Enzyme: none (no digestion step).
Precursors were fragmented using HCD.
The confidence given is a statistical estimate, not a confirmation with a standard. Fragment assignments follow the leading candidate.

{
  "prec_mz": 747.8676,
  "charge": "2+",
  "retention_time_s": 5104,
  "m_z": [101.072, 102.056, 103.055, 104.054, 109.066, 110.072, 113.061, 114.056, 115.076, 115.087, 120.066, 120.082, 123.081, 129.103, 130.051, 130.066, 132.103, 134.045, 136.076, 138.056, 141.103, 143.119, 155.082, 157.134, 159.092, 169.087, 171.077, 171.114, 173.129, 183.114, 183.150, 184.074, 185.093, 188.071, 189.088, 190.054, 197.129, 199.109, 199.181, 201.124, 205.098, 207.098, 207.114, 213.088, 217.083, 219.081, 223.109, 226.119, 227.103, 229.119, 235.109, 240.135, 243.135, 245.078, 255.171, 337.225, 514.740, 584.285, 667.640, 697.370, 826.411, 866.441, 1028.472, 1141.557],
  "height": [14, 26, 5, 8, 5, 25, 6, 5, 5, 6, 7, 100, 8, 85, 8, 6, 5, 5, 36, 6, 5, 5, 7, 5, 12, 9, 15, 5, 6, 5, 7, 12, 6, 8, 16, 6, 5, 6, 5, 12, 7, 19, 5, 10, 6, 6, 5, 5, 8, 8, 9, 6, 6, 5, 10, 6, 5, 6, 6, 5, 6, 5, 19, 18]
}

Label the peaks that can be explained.
y1 +T: 120.066
y2 +S: 207.098
b2 +FG: 205.098
b5 +EHL: 584.285
b6 +L: 697.370
b7 +E: 826.411
b9 +SD: 1028.472
b9++: 514.740
b10 +L: 1141.557
y1-H2O: 102.056
y2-H2O: 189.088
imm(H): 110.072
imm(F): 120.082

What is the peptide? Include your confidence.
1. FGEHLLESDLFST, 0.99

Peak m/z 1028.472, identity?
That peak, m/z 1028.472, is b9: the first 9 residues (FGEHLLESD), charge 1+.